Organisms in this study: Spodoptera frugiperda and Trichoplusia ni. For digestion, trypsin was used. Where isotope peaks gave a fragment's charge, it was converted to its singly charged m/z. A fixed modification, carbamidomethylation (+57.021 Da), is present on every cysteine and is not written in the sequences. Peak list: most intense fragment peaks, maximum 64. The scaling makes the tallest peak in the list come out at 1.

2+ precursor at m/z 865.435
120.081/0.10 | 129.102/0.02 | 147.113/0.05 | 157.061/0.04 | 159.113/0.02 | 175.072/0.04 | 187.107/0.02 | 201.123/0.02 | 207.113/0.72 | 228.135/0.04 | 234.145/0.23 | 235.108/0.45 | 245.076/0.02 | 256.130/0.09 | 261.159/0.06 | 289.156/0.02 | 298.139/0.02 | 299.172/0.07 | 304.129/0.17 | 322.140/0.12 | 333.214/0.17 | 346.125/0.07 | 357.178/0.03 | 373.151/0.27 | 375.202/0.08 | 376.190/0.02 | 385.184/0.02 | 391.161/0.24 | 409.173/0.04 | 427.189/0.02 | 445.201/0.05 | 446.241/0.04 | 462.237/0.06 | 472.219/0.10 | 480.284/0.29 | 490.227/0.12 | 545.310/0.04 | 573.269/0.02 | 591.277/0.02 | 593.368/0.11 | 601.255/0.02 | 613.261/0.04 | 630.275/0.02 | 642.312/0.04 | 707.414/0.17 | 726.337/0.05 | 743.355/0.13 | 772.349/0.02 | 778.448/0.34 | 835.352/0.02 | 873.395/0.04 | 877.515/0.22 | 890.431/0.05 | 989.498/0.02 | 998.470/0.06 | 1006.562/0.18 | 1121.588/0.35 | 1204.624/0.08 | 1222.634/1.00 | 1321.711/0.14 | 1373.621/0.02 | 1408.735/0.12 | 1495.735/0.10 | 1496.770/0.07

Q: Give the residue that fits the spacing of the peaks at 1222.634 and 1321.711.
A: The two peaks differ by 99.077; this matches valine (V), residue mass 99.068.

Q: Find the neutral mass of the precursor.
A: Taking the proton mass 1.00728 off the m/z and then multiplying by 2 gives 1728.855 Da.

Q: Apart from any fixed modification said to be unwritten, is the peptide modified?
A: Negative.

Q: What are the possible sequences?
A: {"SFSSVTDEVANLFVSK": "99%"}

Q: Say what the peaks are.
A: 147.11 y1+, 234.15 y2+, 333.21 y3+, 480.28 y4+, 593.37 y5+, 707.41 y6+, 778.45 y7+, 877.52 y8+, 1006.56 y9+, 1121.59 y10+, 1222.63 y11+, 1321.71 y12+, 1408.74 y13+, 235.11 b2+, 322.14 b3+, 409.17 b4+, 129.10 y1-H2O+, 1204.62 y11-H2O+, 304.13 b3-H2O+, 391.16 b4-H2O+, 490.23 b5-H2O+, 591.28 b6-H2O+, 835.35 b8-H2O+, 207.11 a2+, 157.06 int. SS-H2O, 159.11 int. SV-CO, 175.07 int. SS, 187.11 int. SV, 201.12 int. VT, 228.14 int. NL, 245.08 int. DE, 261.16 int. LF, 299.17 int. ANL, 346.13 int. TDE, 375.20 int. NLF, 446.24 int. ANLF, 120.08 immonium F

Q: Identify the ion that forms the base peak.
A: The ion observed at m/z 1222.634 is y11+. It represents the last 11 residues (TDEVANLFVSK), charge 1+.